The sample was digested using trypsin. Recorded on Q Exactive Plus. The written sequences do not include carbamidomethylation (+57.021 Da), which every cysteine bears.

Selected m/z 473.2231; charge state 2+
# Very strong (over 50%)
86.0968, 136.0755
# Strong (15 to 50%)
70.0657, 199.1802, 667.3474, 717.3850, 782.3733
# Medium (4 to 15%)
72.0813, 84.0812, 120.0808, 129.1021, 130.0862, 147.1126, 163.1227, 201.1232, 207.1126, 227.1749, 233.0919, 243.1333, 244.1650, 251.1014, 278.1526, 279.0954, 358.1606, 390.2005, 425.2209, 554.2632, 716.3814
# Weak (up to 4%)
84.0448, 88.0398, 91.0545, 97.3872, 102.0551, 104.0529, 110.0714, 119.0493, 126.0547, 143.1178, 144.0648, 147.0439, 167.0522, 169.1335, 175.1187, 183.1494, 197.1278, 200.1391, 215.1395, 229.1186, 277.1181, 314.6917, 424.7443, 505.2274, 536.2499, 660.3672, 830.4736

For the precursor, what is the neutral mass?
Evaluating 2 × (m/z − 1.00728) gives 944.432 Da.

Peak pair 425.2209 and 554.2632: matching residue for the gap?
The peaks are 129.0423 apart, matching glutamate (E) with residue mass 129.0426.

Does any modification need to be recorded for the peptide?
No.

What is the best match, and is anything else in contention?
YDLEFMK
Probability correct: 0.99

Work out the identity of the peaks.
Y immonium 136.0755, L/I immonium 86.0968, y(6) 782.3733, y(5) 667.3474, a(2) 251.1014, y(1) 147.1126, y(3) 425.2209, y(1)-H2O 129.1021, y(2) 278.1526, b(2) 279.0954, K-NH3 immonium 84.0812, F immonium 120.0808, int. DLE 358.1606, y(4) 554.2632, int. LEF 390.2005, int. LE 243.1333, y(1)-NH3 130.0862, int. DL-CO 201.1232, int. DL 229.1186, y(4)-H2O 536.2499, int. DLEF 505.2274, M immonium 104.0529, int. EF 277.1181, E-H2O immonium 84.0448, E immonium 102.0551, D immonium 88.0398, int. LE-CO 215.1395

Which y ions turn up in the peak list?
y1, y2, y3, y4, y5 and y6.

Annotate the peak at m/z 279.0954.
m/z 279.0954 is labelled b(2), which refers to the first 2 residues (YD), charge 1+.